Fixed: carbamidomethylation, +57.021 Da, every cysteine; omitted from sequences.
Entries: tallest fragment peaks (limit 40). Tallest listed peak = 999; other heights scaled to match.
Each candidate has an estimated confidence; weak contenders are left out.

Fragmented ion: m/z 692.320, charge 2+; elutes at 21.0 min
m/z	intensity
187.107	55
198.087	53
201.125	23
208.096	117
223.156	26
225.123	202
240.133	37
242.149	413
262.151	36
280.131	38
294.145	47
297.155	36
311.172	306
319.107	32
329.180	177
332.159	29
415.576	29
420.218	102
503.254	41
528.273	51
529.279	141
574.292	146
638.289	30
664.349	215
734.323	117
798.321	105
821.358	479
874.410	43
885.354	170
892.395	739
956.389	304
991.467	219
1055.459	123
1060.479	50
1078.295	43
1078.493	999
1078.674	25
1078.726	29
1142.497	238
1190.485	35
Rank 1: LQSVASCAM(+15.99)ASSR
Probability correct: 0.99
Molecular formula: C53H94N18O21S2
Theoretical neutral mass: 1382.6282 Da
Neutral mass: 1382.625 Da
Peak annotations:
1078.493: y11-CH4SO
892.395: y9-CH4SO
821.358: y8-CH4SO
242.149: b2
311.172: b3-H2O
956.389: y9
1142.497: y11
991.467: y10-CH4SO
225.123: b2-NH3
329.180: b3
885.354: y8
574.292: y6-CH4SO
1055.459: y10
734.323: y7-CH4SO
798.321: y7
420.218: y4
503.254: y5-CH4SO
262.151: y2
319.107: internal-ASC
638.289: y6
332.159: y3-NH3

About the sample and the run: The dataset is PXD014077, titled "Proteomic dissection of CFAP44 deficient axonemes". Taxon: Leishmania mexicana MHOM/GT/2001/U1103. Sample conditions: strain: MHOM/GT/2001/U1103 Cas9 T7; material: flagellar skeletons (axonemes) of promastigotes; genotype: parental (Cas9 T7); extract: detergent- and salt-insoluble flagellar skeleton fraction. Protease used: trypsin. Instrument: Q Exactive (fragmentation by HCD).